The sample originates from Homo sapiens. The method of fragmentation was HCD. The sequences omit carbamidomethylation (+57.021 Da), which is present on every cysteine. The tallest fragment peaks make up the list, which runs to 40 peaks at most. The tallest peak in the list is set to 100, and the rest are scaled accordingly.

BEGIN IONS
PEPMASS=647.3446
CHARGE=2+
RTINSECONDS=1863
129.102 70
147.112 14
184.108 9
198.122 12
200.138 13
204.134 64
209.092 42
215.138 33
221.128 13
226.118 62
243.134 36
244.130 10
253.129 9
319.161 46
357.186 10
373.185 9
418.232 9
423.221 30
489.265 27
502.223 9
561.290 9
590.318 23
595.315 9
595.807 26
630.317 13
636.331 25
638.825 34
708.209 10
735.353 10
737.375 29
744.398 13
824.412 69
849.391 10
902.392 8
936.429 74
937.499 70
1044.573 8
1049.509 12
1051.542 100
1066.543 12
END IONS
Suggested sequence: [+43.0058]-AKNLSTFAVDGK
Confidence: secure, 99%
Also possible: n/a
PTMs: carbamylation on the N-terminus
Theoretical neutral mass: 1292.6725 Da
Mass error: +1.7 ppm
Backbone bonds with an ion: 11 of 11
Protein: Glutamine amidotransferase-like class 1 domain-containing protein 3, mitochondrial (GATD3, P0DPI2)
Location: 140-151
Measured neutral mass: 1292.675 Da
Order not fixed by the main ion series: none
Peak annotations: 129.10 = y1-H2O+; 147.11 = y1+; 204.13 = y2+; 226.12 = b2-NH3+; 319.16 = y3+; 357.19 = b3+; 418.23 = y4+; 489.27 = y5+; 590.32 = y11++; 636.33 = y6+; 638.83 = precursor-NH3++; 737.38 = y7+; 824.41 = y8+; 937.50 = y9+; 1051.54 = y10+